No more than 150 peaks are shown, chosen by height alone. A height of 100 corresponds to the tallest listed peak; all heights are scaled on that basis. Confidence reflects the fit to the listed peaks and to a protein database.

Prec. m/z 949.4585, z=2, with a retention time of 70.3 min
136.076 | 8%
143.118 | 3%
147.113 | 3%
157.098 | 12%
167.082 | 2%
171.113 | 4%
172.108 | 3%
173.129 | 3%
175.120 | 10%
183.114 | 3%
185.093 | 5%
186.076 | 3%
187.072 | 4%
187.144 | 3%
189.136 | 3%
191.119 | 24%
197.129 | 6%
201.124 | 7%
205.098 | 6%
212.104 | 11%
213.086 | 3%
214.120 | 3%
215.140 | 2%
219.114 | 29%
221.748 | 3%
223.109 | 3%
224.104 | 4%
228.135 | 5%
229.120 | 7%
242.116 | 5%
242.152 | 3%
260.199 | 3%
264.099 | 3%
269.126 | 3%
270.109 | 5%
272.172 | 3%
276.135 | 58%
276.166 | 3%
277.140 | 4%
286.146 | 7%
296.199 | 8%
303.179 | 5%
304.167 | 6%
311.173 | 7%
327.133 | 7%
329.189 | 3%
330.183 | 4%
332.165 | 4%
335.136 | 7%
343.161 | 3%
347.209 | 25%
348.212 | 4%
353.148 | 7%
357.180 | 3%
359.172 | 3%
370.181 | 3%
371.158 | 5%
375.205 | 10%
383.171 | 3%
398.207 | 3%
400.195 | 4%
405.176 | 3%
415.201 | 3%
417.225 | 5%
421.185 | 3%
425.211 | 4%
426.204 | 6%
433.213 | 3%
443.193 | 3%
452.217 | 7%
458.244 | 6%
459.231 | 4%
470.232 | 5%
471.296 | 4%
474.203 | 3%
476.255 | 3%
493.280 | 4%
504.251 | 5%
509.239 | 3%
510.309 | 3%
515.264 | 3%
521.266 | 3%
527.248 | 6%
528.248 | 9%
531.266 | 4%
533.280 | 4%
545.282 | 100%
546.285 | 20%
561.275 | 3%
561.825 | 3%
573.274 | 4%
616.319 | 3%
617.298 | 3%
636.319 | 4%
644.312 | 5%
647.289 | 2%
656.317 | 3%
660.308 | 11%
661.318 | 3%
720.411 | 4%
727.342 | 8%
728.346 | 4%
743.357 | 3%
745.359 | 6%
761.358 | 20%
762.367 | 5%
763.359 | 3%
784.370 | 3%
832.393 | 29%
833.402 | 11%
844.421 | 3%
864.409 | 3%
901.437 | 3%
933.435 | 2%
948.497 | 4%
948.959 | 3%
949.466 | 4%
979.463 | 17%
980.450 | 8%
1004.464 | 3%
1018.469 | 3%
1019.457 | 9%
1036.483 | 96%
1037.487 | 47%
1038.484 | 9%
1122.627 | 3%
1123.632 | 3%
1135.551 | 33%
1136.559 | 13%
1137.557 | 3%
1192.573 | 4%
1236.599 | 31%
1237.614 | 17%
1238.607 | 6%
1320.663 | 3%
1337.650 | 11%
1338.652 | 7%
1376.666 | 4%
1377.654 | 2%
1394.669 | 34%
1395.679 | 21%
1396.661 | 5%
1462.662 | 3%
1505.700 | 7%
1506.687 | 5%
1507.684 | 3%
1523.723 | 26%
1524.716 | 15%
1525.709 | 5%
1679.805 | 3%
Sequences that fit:
1) AFGVEGTTVGFATDGANNR(me) (prob. 55%)
Precursor neutral mass: 1896.902 Da
Peak annotations:
y1 +R(me): 189.136
y2 +N: 303.179
y3 +N: 417.225
y5 +GA: 545.282
y6 +D: 660.308
y7 +T: 761.358
y8 +A: 832.393
y9 +F: 979.463
y10 +G: 1036.483
y11 +V: 1135.551
y12 +T: 1236.599
y13 +T: 1337.650
y14 +G: 1394.669
y15 +E: 1523.723
y17 +GV: 1679.805
b2 +AF: 219.114
b3 +G: 276.135
b4 +V: 375.205
b5 +E: 504.251
b6 +G: 561.275
b8 +TT: 763.359
y1-NH3: 172.108
y3-NH3: 400.195
y10-H2O: 1018.469
y10-NH3: 1019.457
y14-H2O: 1376.666
y15-H2O: 1505.700
b7-H2O: 644.312
b8-H2O: 745.359
b9-H2O: 844.421
b10-H2O: 901.437
a2: 191.119
a4: 347.209
a5: 476.255
int. GV: 157.098
int. TV-CO: 173.129
int. TV-H2O: 183.114
int. EG: 187.072
int. TV: 201.124
int. FG: 205.098
int. VE: 229.120
int. FGV: 304.167
int. GVEG: 343.161
int. FGVE: 433.213
b3 isotope: 277.140
a4 isotope: 348.212
y5 isotope: 546.285
y6 isotope: 661.318
y7 isotope: 762.367
y8 isotope: 833.402
y10 isotope: 1037.487
y10 2nd isotope: 1038.484
y11 isotope: 1136.559
y11 2nd isotope: 1137.557
y13 isotope: 1338.652
y14 isotope: 1395.679
y15 isotope: 1524.716
y15 2nd isotope: 1525.709

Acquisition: Organisms in this study: Candidatus Kuenenia stuttgartensis and Candidatus Brocadia sapporoensis. Sample conditions: material: enrichment culture biomass. The digesting enzyme was trypsin. Setup: Q Exactive, HCD.